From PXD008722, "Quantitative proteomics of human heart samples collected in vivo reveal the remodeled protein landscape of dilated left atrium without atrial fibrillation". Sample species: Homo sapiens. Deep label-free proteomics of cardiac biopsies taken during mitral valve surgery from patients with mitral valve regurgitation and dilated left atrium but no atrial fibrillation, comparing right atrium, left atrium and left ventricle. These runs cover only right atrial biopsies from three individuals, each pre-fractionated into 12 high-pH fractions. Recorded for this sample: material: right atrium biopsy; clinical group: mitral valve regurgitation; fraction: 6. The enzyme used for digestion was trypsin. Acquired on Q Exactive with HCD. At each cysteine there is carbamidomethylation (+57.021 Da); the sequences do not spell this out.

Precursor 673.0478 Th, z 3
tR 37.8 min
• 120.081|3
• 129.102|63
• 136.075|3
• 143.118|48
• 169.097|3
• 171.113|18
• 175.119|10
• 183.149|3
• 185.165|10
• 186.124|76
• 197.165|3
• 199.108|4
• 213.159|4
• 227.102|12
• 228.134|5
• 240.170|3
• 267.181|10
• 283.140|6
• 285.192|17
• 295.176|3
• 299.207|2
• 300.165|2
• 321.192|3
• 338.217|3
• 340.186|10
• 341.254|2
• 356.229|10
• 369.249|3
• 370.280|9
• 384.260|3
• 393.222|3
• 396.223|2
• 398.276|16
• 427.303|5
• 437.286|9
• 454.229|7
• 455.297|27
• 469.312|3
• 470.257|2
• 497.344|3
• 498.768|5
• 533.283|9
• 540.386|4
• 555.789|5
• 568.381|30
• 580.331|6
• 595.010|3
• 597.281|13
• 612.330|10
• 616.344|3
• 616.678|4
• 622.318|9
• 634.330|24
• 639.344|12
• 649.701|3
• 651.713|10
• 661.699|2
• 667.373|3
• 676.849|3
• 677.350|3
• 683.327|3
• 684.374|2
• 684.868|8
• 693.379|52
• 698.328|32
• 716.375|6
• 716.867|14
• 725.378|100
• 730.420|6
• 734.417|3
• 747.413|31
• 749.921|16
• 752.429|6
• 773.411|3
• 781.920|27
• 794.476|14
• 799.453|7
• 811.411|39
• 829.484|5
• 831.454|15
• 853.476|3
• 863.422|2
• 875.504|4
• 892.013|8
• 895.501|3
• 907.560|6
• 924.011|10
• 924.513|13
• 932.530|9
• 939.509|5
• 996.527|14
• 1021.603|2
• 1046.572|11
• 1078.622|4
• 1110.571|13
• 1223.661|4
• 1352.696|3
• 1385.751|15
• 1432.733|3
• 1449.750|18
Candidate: AVGKVIPELNGKLTGM(ox)AFR [firm, 99%]
Chemical formula: C90H153N25O25S | Monoisotopic mass: 2016.1190 Da | Backbone bonds with an ion: 15 of 18 | Source protein: Glyceraldehyde-3-phosphate dehydrogenase (GAPDH, P04406) | Residues: 216-234
Peak identities: {"imm(F)": 120.08, "a(2)": 143.12, "b(2)": 171.11, "y(1)": 175.12, "int. VI-CO": 185.17, "int. GK": 186.12, "int. PE-CO": 199.11, "int. VI": 213.16, "int. PE": 227.10, "b(3)": 228.13, "int. VGK": 285.19, "int. GKL": 299.21, "int. NGK": 300.17, "b(4)-H2O": 338.22, "int. IPE": 340.19, "int. KVI": 341.25, "b(4)": 356.23, "int. VGKV": 384.26, "y(3)": 393.22, "int. GKVI": 398.28, "a(5)": 427.30, "b(5)-H2O": 437.29, "int. PELN": 454.23, "b(5)": 455.30, "y(8)^2": 470.26, "y(9)^2": 498.77, "y(5)-CH4SO": 533.28, "a(6)": 540.39, "y(10)^2": 555.79, "b(6)": 568.38, "y(11)-CH4SO^2": 580.33, "y(5)": 597.28, "y(11)^2": 612.33, "y(17)^3": 616.34, "y(17)^3 iso1": 616.68, "y(6)-CH4SO": 634.33, "int. PELNGK": 639.34, "p-CH4SO^3": 651.71, "p-NH3^3": 667.37, "y(12)^2": 676.85, "y(12)^2 iso1": 677.35, "y(13)-CH4SO^2": 693.38, "y(6)": 698.33, "y(13)-H2O^2": 716.38, "y(13)-NH3^2": 716.87, "y(13)^2": 725.38, "y(7)-CH4SO": 747.41, "y(14)-CH4SO^2": 749.92, "y(14)-NH3^2": 773.41, "y(14)^2": 781.92, "b(8)": 794.48, "y(15)-CH4SO^2": 799.45, "y(7)": 811.41, "y(15)^2": 831.45, "y(8)-CH4SO": 875.50, "y(17)-CH4SO^2": 892.01, "y(16)^2": 895.50, "b(9)": 907.56, "y(17)^2": 924.01, "y(17)^2 iso1": 924.51, "y(9)-CH4SO": 932.53, "y(8)": 939.51, "y(9)": 996.53, "b(10)": 1021.60, "y(10)-CH4SO": 1046.57, "b(11)": 1078.62, "y(10)": 1110.57, "y(11)": 1223.66, "y(12)": 1352.70, "y(13)-CH4SO": 1385.75, "y(13)-NH3": 1432.73, "y(13)": 1449.75}